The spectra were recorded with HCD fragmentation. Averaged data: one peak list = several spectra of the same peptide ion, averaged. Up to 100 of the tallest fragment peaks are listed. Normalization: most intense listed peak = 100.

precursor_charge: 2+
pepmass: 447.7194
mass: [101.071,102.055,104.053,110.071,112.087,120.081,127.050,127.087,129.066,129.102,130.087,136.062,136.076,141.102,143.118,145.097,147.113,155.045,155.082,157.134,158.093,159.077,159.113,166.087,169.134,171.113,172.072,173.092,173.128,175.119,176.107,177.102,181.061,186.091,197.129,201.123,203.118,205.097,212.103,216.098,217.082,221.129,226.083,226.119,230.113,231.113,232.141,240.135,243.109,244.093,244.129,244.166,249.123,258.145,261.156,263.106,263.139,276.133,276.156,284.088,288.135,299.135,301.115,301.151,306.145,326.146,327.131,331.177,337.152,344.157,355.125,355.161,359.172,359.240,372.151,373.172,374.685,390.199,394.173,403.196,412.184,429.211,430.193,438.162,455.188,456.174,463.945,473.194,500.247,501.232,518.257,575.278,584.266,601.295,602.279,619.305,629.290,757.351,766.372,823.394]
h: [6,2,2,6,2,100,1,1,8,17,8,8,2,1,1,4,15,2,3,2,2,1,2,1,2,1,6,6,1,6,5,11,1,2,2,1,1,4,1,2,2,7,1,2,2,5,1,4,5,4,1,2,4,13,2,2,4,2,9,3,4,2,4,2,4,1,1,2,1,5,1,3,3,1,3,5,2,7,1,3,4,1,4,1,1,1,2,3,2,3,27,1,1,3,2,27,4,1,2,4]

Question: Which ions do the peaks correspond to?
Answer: 120.081 -> F immonium, 518.257 -> y5, 129.102 -> y1-H2O, 147.113 -> y1, 258.145 -> y2-H2O, 177.102 -> GF-CO internal, 276.156 -> y2, 129.066 -> b2, 130.087 -> y1-NH3, 221.129 -> FT-CO internal, 390.199 -> y3, 172.072 -> GN internal, 101.071 -> a2, 173.092 -> TA internal, 344.157 -> TAGN internal, 243.109 -> AGN internal, 373.172 -> y3-NH3, 231.113 -> FT-H2O internal, 288.135 -> GFT-H2O internal, 249.123 -> FT internal, 145.097 -> TA-CO internal, 301.115 -> GNE internal, 823.394 -> y8, 205.097 -> GF internal, 244.093 -> NE internal, 306.145 -> GFT internal, 372.151 -> AGNE internal, 155.082 -> TA-H2O internal, 403.196 -> y8-H2O^2+, 359.172 -> b4-H2O, 501.232 -> y5-NH3, 102.055 -> E immonium, 766.372 -> y7, 230.113 -> TAG internal, 301.151 -> y6-H2O^2+, 374.685 -> y7-H2O^2+, 216.098 -> NE-CO internal, 276.133 -> b3, 500.247 -> y5-H2O, 226.083 -> NE-H2O internal, 429.211 -> y4-H2O, 212.103 -> TAG-H2O internal

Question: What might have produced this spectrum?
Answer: AGFTAGNEK
ID confidence: almost certain

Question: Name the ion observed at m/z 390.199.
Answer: m/z: 390.199 | Ion: y3 | Description: the last 3 residues (NEK), charge 1+

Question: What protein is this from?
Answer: Bifunctional aspartokinase/homoserine dehydrogenase 1 (thrA, P00561), residues 188 to 196.